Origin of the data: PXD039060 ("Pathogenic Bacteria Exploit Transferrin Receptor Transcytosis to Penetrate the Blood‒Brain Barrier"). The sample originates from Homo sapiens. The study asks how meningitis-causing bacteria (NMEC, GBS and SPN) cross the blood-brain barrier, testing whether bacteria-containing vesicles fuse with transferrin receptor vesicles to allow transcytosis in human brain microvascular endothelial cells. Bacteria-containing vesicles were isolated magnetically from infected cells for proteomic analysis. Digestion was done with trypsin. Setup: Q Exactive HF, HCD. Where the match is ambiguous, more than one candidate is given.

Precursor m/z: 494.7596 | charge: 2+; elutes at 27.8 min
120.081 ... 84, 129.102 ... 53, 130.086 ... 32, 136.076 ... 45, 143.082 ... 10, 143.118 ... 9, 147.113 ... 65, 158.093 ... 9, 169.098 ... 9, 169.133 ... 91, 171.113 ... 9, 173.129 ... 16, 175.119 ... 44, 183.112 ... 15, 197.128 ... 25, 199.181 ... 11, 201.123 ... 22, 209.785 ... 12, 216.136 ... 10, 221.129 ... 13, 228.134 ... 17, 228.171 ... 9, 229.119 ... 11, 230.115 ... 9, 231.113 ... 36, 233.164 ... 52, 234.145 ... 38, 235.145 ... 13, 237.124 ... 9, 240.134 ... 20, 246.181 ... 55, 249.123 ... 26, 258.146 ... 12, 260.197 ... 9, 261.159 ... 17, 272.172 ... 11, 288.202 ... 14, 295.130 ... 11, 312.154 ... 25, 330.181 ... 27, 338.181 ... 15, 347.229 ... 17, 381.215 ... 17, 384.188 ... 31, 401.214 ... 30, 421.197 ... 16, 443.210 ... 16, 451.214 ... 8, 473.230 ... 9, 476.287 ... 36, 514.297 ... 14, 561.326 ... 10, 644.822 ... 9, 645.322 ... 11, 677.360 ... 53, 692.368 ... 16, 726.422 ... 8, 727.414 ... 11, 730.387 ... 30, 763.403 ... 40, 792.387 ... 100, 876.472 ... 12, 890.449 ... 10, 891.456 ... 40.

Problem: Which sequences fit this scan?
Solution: PVDYLPER (confidence 0.99)

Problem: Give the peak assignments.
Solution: immonium Y at 136.08, y1-NH3 at 158.09, a2 at 169.13, y1 at 175.12, b2 at 197.13, b3 at 312.15, y5-H2O++ at 330.18, y3-NH3 at 384.19, y3 at 401.21, y4 at 514.30, y5 at 677.36, y6 at 792.39, y7 at 891.46

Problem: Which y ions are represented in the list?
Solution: y1, y3, y4, y5, y6 and y7.

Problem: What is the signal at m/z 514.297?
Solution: The m/z 514.297 peak is y4, meaning the last 4 residues (LPER), charge 1+.